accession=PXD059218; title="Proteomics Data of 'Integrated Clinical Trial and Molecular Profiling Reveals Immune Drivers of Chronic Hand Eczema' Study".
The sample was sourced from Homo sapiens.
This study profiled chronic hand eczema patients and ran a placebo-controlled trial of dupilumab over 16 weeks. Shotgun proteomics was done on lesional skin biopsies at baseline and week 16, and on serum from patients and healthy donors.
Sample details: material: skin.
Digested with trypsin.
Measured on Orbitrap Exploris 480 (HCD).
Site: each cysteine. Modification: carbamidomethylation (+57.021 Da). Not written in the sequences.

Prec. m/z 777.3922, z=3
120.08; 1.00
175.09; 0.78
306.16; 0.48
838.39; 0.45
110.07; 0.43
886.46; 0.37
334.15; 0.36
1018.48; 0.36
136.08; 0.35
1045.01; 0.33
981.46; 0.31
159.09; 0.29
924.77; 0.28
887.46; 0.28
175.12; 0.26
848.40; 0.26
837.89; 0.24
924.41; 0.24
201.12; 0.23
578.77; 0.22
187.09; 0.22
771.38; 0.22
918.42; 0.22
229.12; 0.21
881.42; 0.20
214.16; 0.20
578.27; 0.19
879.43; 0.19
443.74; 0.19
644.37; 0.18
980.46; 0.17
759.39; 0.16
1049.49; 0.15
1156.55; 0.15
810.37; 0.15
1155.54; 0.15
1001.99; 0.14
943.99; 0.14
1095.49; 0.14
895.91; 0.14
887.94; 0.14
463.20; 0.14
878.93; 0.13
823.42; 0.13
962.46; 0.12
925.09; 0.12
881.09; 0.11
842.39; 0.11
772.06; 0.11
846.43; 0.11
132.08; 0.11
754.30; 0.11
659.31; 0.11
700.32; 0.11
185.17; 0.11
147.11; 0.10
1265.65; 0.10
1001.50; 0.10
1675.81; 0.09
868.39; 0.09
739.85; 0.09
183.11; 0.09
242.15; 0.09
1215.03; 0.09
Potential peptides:
1. QISN[+0.9840]LQQSISDAEQRGENALK | favoured, 75%
2. QISNLQ[+0.9840]QSISDAEQRGENALK | outside chance, 5%
Same sequence; the site is what is uncertain.
Measured neutral mass: 2329.155 Da
What each peak is for the first candidate:
1045.01	y(19)(2+)
887.46	y(16)(2+)
771.38	parent-H2O(3+)
214.16	a(2)
879.43	b(16)(2+) M+1
759.39	y(14)(2+)
1001.99	y(18)(2+) M+1
943.99	y(17)(2+)
878.93	b(16)(2+)
823.42	y(15)(2+)
659.31	y(12)(2+)
147.11	y(1)
1001.50	y(18)(2+)
242.15	b(2)